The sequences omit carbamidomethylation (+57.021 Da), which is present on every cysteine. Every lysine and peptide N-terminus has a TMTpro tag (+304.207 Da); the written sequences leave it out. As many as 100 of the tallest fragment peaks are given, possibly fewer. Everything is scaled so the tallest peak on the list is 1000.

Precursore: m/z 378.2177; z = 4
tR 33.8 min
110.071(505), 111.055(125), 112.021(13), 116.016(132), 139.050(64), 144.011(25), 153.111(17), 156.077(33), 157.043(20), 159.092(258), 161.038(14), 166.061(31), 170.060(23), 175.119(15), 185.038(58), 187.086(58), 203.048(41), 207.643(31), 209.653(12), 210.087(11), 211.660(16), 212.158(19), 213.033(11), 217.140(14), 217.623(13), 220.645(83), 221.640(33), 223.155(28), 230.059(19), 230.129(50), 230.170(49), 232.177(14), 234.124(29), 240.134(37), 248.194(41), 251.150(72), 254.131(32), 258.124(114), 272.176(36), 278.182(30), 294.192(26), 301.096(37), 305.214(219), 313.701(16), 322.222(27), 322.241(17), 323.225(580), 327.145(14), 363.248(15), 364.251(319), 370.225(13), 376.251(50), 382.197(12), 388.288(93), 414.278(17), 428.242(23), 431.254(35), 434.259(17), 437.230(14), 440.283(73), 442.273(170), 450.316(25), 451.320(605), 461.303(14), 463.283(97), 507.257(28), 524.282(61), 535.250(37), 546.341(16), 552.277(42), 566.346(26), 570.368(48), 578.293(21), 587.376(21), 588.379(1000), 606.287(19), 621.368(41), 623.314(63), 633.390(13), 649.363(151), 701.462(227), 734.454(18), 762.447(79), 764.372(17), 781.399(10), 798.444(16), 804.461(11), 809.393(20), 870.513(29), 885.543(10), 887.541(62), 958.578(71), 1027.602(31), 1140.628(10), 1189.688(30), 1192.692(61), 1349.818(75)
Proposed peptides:
1. CSAWLHK	near certain, 99%
Mods: only the fixed ones
Matched intensity: 50%
Cleavages seen: 5 of 6
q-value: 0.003
Protein match: 1-acyl-sn-glycerol-3-phosphate acyltransferase delta (Agpat4, Q924S1)
Species: Rattus norvegicus
Residues the ladder does not order: C1-S2
Assignments: 110.07 = immonium H; 159.09 = immonium W; 223.16 = int LH-CO; 230.13 = int AW-CO; 251.15 = int LH; 258.12 = int AW; 305.21 = tag ion; 437.23 = int WLH; 451.32 = y1+; 524.28 = a2+; 552.28 = b2+; 570.37 = y2-H2O+; 588.38 = y2+; 623.31 = b3+; 701.46 = y3+; 781.40 = a4+; 809.39 = b4+; 870.51 = y4-NH3+; 887.54 = y4+; 958.58 = y5+; 1027.60 = y6-H2O+

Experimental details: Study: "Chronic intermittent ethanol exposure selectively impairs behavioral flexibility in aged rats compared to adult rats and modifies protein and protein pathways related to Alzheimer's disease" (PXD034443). Species: Rattus norvegicus. Sample conditions: material: hippocampus; time: young adult (8 weeks old at start); tmt mix: ethanol gavage and water gavage rats; fraction: 16. Digestion was done with trypsin. The mass spectrometer was Q Exactive HF.